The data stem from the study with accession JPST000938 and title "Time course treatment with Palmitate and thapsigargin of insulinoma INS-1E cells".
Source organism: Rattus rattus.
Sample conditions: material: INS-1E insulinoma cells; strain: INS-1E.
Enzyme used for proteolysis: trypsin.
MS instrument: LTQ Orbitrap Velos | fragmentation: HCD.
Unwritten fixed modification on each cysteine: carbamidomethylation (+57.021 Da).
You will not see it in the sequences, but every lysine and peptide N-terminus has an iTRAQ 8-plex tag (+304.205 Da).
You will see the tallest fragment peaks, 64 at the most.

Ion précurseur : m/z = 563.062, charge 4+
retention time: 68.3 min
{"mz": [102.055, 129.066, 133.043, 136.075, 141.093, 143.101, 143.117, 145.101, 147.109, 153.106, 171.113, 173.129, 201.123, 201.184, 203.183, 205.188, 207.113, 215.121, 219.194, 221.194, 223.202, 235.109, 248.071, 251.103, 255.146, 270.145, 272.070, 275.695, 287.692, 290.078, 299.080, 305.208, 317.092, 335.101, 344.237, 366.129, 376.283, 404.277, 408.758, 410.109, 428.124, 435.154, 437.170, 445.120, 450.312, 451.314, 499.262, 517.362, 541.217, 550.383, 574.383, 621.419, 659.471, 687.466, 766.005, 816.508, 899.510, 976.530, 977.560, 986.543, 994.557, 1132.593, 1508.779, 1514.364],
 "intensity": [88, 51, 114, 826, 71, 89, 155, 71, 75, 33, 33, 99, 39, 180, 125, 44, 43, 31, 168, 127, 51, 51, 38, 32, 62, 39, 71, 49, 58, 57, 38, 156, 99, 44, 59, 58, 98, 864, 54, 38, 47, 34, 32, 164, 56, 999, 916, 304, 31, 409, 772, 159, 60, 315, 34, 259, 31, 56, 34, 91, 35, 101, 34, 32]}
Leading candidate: VIGIECSSISDYAVK
Certainty: 99%
PTMs: only the fixed ones | Calculated mass: 2248.2234 Da | Bond coverage: 11 of 14 | Measured neutral mass: 2248.219 Da
What each peak is: 102.06 (E immonium), 133.04 (C(cam) immonium), 136.08 (Y immonium), 143.12 (internal-IG-CO), 171.11 (internal-IG), 173.13 (internal-SI-CO), 201.12 (internal-SI), 207.11 (internal-YA-CO), 235.11 (internal-YA), 248.07 (internal-CS), 272.07 (internal-EC-H2O), 275.70 (y2++), 290.08 (internal-EC), 305.21 (intact tag), 317.09 (internal-CSS-H2O), 335.10 (internal-CSS), 366.13 (internal-SDY), 376.28 (a1), 404.28 (b1), 437.17 (internal-SDYA), 451.31 (y1), 517.36 (b2), 550.38 (y2), 574.38 (b3), 621.42 (y3), 659.47 (a4), 687.47 (b4), 816.51 (b5), 899.51 (y5), 976.53 (b6), 986.54 (y6), 1132.59 (b8-H2O)